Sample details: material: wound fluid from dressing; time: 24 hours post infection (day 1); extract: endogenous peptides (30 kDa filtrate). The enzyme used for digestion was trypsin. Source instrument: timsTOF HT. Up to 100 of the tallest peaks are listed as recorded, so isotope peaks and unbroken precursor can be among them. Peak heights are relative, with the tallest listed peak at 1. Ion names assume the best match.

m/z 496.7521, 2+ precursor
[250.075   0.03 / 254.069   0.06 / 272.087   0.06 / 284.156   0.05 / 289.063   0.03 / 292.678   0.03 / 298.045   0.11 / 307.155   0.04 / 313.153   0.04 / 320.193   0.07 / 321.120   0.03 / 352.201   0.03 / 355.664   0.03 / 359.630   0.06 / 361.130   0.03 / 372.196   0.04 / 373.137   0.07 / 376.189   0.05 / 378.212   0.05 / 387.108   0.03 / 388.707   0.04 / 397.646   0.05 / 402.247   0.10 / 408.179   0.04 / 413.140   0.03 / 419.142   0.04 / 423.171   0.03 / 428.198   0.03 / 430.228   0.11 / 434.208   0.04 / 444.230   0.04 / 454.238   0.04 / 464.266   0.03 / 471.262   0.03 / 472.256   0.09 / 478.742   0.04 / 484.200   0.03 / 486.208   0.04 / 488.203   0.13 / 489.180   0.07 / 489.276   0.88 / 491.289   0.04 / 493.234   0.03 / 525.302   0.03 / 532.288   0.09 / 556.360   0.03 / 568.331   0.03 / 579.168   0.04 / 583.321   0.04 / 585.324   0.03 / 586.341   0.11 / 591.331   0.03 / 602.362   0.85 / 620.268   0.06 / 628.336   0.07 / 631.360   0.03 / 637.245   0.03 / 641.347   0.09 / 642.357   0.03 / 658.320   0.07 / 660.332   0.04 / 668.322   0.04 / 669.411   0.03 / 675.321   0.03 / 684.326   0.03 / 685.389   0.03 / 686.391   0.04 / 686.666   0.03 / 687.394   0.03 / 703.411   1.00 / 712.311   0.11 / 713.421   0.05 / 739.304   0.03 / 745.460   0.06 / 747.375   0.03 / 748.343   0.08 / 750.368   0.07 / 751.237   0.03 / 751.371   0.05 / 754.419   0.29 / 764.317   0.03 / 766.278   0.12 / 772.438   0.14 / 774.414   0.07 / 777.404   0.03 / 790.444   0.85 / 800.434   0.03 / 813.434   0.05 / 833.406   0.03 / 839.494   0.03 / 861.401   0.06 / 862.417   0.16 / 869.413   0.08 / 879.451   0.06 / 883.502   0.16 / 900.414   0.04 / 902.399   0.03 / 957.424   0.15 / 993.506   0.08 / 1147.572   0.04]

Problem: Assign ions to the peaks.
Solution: y(3) +RNI = 402.247 | y(4) +S = 489.276 | y(5) +L = 602.362 | y(6) +T = 703.411 | y(7) +S = 790.444 | b(8) = 861.401 | y(4)-H2O = 471.262 | y(4)-NH3 = 472.256 | y(5)-H2O++ = 292.678 | y(6)-NH3 = 686.391 | y(7)-H2O = 772.438 | b(3)-H2O = 272.087 | b(4)-H2O = 373.137 | y(6)-NH3 isotope = 687.394

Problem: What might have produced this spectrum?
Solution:
1) DSSTLSRNI | 99%

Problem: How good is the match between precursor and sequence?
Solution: With a calculated m/z of 496.7540, the error comes to -3.8 ppm.

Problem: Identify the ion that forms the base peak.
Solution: The peak at m/z 703.411 belongs to y(6), i.e. the last 6 residues (TLSRNI), charge 1+.

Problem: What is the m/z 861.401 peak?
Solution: The ion b(8) accounts for m/z 861.401: the first 8 residues (DSSTLSRN), charge 1+.

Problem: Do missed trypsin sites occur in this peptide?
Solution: 1 found, after R7.